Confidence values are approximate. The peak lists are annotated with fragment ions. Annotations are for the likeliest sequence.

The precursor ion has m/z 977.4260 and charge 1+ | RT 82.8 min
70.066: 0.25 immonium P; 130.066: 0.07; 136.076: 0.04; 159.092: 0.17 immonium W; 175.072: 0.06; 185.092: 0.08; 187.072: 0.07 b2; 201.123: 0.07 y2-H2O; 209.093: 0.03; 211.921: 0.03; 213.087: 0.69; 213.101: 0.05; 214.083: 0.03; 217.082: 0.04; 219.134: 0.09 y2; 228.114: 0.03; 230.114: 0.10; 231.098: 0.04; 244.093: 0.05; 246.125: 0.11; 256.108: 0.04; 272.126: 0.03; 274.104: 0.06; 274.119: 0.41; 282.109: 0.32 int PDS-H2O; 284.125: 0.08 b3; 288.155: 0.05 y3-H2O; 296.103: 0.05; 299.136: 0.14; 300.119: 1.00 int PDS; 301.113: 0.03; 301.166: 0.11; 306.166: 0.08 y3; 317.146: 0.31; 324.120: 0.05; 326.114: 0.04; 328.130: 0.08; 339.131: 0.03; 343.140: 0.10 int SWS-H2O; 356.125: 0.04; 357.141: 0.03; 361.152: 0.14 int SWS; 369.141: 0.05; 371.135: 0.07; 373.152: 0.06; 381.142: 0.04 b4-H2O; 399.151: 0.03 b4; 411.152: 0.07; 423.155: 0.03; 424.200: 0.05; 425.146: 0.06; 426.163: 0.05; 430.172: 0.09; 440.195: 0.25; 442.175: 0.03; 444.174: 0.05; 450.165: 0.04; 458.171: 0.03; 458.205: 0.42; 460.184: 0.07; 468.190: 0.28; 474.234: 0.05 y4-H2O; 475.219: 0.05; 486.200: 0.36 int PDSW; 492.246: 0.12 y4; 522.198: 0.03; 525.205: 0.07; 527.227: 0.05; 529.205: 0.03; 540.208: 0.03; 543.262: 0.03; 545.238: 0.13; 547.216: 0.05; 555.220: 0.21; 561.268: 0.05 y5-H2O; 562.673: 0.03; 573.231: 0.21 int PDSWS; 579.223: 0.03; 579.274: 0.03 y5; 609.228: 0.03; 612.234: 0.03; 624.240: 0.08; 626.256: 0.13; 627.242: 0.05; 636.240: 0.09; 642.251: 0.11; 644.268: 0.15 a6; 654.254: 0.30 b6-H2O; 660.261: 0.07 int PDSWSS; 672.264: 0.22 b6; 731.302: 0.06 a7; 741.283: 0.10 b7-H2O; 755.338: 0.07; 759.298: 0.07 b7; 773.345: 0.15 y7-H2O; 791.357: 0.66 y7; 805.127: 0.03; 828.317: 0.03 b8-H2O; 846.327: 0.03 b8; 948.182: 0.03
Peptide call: GEPDSWSSL (confidence 0.99)
PTMs: none | Elemental formula: C42H60N10O17 | Calculated mass: 976.4138 Da | Explained intensity: 46% | Bond coverage: 7 of 8 | Source protein: A-kinase anchor protein 13 (AKAP13, Q12802) | Residues: 225-233 | Residues whose order the peaks leave open: G1-E2

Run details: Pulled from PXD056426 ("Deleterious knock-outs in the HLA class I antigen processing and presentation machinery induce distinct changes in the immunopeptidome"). Organism of origin: Homo sapiens. Sample conditions: strain: HAP1; material: cultured cells; extract: HLA class I immunopeptides (W6/32 immunoprecipitation). No digest: the peptides were measured without adding a protease. Fragmentation was carried out by HCD, with Q Exactive HF as the instrument.